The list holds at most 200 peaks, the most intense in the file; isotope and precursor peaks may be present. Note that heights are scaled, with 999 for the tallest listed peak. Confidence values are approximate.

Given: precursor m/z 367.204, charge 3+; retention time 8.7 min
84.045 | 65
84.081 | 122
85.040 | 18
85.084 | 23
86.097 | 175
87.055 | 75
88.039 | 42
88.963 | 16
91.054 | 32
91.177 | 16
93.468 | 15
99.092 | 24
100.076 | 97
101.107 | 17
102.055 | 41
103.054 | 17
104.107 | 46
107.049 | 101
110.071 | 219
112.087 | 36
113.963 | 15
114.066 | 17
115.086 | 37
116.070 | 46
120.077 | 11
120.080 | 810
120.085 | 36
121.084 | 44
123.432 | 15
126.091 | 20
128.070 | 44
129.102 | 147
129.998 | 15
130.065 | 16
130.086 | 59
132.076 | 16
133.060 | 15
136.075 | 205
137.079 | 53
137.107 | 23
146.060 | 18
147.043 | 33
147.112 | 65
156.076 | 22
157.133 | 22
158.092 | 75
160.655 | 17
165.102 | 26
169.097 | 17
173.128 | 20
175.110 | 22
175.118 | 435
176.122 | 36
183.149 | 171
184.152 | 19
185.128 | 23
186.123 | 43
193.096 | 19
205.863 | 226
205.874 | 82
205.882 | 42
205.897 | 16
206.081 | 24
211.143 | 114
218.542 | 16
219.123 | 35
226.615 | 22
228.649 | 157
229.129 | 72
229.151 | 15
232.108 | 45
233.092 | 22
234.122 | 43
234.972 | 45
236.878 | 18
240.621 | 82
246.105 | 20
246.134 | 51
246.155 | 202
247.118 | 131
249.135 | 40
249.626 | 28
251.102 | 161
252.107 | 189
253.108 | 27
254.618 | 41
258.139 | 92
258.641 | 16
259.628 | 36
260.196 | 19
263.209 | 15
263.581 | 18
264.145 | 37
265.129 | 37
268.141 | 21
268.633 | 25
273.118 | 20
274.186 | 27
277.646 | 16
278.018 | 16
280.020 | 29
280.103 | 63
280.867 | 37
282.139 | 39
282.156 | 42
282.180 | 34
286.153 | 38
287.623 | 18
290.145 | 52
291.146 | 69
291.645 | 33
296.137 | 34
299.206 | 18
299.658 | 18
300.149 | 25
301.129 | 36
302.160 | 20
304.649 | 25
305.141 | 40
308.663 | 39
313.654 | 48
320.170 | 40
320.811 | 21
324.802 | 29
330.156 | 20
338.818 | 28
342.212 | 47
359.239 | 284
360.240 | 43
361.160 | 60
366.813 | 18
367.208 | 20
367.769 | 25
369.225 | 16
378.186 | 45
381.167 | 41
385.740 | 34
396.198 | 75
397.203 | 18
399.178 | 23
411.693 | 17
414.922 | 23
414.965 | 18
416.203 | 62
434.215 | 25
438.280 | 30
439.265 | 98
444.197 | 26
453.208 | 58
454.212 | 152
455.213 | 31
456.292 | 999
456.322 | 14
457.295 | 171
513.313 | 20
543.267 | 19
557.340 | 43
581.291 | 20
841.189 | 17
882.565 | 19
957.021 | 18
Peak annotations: 175.118 -> y(1) | 246.155 -> y(2) | 359.239 -> y(3) | 456.292 -> y(4) | 228.649 -> y(4)^2 | 557.340 -> y(5) | 282.156 -> b(2) | 396.198 -> b(3) | 543.267 -> b(4) | 158.092 -> y(1)-17 | 229.129 -> y(2)-17 | 342.212 -> y(3)-17 | 438.280 -> y(4)-18 | 439.265 -> y(4)-17 | 264.145 -> b(2)-18 | 265.129 -> b(2)-17 | 378.186 -> b(3)-18 | 313.654 -> b(5)-18^2 | 101.107 -> a(1) | 157.133 -> int LA-28 | 183.149 -> int PL-28 | 185.128 -> int LA | 211.143 -> int PL | 282.180 -> int PLA | 84.081 -> K-17 immonium | 86.097 -> L/I immonium | 87.055 -> N immonium | 110.071 -> H immonium | 112.087 -> R-17 immonium | 120.080 -> F immonium | 85.084 -> K-17 immonium M+1 | 121.084 -> F immonium M+1 | 176.122 -> y(1) M+1 | 184.152 -> int PL-28 M+1 | 229.151 -> y(4)^2 M+1 | 360.240 -> y(3) M+1 | 397.203 -> b(3) M+1 | 457.295 -> y(4) M+1
First choice: KH[+15.9949]NFTPLAR
Certainty: fair, 75%
Other candidates: other - speculative, 25%
Measured neutral mass: 1098.590 Da

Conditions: Organism(s): Mus musculus. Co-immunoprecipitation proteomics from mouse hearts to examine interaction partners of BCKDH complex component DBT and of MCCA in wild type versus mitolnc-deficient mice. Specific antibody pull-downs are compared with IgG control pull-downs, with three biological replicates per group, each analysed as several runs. Experimental condition: treatment: anti-DBT antibody pull-down. The digestion used trypsin. Mass spectrometer Q Exactive, fragmentation HCD.